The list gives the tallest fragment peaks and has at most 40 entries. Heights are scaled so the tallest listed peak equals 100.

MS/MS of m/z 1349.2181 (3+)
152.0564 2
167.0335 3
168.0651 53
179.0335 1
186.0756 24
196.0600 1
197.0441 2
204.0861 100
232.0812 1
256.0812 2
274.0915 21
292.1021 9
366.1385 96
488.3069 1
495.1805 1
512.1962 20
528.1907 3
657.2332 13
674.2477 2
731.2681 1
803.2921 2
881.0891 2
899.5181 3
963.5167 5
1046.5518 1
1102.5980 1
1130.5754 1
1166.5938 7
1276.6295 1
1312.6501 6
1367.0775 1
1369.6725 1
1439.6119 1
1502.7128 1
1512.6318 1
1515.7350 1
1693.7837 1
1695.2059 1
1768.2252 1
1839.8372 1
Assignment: not identified
Precursor neutral mass: 4044.632 Da

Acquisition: Protease used: trypsin. The spectra were recorded with HCD fragmentation.